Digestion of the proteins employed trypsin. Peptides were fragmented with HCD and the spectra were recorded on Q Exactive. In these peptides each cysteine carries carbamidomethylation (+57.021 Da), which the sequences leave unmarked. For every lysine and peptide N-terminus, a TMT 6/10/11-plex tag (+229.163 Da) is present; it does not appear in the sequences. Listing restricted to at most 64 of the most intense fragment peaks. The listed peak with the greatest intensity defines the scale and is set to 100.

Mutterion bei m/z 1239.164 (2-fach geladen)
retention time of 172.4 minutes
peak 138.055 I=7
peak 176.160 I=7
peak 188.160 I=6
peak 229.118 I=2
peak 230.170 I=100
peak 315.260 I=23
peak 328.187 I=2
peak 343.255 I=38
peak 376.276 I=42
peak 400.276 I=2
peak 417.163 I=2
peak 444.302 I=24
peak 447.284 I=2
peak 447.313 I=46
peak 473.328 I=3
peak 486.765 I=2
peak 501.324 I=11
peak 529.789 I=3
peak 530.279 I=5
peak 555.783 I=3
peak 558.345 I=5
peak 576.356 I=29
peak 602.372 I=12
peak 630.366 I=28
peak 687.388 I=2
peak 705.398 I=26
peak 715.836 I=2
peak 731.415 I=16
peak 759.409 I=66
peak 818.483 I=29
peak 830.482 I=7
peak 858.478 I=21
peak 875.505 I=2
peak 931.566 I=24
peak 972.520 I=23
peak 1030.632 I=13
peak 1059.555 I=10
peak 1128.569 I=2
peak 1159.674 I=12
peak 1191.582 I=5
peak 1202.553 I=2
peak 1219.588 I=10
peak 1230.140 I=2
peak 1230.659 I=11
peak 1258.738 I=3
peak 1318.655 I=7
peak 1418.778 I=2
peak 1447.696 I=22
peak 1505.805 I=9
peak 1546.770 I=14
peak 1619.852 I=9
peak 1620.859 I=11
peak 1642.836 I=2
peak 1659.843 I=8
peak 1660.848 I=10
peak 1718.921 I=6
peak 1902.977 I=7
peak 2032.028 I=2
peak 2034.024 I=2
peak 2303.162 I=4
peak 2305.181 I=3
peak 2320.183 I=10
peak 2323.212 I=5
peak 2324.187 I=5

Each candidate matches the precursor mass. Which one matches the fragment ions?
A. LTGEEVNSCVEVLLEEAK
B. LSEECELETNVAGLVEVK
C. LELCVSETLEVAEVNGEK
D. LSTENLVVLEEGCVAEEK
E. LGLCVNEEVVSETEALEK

Answer: A
b and y ions that find a matching peak: 27 for A, 4 for B, 2 for C, 3 for D and 5 for E.

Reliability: almost certain
Ion assignments:
ion	m/z
y(1)	376.28
y(2)	447.31
y(3)	576.36
y(4)	705.40
y(5)	818.48
y(6)	931.57
y(7)	1030.63
y(8)	1159.67
y(9)	1258.74
y(10)	1418.78
y(11)	1505.81
y(12)	1619.85
y(13)	1718.92
y(16)	2034.02
b(1)	343.26
b(2)	444.30
b(3)	501.32
b(4)	630.37
b(5)	759.41
b(6)	858.48
b(7)	972.52
b(8)	1059.56
b(9)	1219.59
b(10)	1318.66
b(11)	1447.70
b(12)	1546.77
b(13)	1659.84
y(3)-H2O	558.35
y(4)-H2O	687.39
b(9)-NH3	1202.55
a(1)	315.26
a(3)	473.33
a(4)	602.37
a(5)	731.42
a(6)	830.48
a(9)	1191.58
precursor-NH3²⁺	1230.66
int EV	229.12
int VEV	328.19
int TGEE	417.16
whole tag	230.17
y(12) M+1	1620.86
b(13) M+1	1660.85